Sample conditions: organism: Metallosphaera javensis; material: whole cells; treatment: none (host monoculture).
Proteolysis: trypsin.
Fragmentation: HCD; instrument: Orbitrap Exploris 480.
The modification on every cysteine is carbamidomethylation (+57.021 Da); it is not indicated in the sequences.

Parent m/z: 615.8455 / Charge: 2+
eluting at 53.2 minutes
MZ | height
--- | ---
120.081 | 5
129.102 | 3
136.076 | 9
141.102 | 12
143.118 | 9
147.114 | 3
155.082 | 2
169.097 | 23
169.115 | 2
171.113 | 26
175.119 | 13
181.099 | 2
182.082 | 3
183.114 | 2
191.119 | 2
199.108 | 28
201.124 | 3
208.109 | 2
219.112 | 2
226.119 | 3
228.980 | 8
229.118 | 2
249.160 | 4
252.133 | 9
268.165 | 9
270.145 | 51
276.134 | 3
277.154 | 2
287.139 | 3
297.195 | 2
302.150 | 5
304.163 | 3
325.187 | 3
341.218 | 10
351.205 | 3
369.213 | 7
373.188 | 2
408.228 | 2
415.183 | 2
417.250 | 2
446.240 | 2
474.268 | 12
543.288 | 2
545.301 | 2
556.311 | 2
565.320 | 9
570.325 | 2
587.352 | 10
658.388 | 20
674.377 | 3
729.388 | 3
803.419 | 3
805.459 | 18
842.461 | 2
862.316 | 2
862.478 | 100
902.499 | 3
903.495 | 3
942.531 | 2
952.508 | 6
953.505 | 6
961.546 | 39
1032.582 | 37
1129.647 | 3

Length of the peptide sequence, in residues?
12 residues.

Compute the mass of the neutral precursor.
1229.676 Da, where the mass equals 2 times (m/z − 1.00728).

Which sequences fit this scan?
1. TPAVGFAIGIER, probability 99%

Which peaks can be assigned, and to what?
F immonium at 120.08, PA-CO internal at 141.10, PA internal at 169.10, a2 at 171.11, y1 at 175.12, b2-H2O at 181.10, FA-CO internal at 191.12, b2 at 199.11, FA internal at 219.11, b3-H2O at 252.13, PAV internal at 268.17, b3 at 270.15, GFA internal at 276.13, y2-NH3 at 287.14, y2 at 304.16, PAVG internal at 325.19, a4 at 341.22, b4-H2O at 351.21, b4 at 369.21, b5-H2O at 408.23, y3 at 417.25, y4 at 474.27, y11-H2O^2 at 556.31, y11^2 at 565.32, y5-NH3 at 570.33, y5 at 587.35, y6 at 658.39, y7 at 805.46, y8 at 862.48, y9 at 961.55, y10 at 1032.58, y11 at 1129.65

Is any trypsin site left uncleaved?
It has none.